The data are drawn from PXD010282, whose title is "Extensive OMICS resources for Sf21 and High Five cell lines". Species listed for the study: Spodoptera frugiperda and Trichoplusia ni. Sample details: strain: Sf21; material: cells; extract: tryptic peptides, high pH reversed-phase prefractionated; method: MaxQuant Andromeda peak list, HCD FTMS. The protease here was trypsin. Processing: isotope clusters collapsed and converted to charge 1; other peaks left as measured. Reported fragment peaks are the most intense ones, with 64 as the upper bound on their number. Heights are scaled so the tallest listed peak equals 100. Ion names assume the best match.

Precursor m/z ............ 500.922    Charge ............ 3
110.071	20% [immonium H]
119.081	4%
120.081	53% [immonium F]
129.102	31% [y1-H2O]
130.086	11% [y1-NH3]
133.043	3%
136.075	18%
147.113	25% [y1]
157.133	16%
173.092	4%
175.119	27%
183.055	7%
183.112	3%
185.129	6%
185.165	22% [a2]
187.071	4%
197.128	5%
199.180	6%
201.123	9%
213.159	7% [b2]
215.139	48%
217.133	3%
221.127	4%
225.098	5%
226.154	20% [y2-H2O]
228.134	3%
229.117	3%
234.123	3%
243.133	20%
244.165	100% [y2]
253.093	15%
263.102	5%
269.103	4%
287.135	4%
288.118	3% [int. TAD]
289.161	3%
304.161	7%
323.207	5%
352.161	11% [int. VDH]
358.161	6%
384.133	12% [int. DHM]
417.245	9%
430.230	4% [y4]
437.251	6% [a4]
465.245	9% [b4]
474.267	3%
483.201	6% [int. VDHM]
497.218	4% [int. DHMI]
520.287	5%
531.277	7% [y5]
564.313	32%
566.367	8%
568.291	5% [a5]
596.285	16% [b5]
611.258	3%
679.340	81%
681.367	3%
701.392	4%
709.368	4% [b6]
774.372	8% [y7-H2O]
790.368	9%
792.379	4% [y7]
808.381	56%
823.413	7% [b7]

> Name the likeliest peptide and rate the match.
- IVDHMINFTADPK: 99%

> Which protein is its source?
Insulin-degrading enzyme (LOC118278737, A0A9R0E5S9, Spodoptera frugiperda), residues 634 to 646 (not unique: other genes encoding it, 1).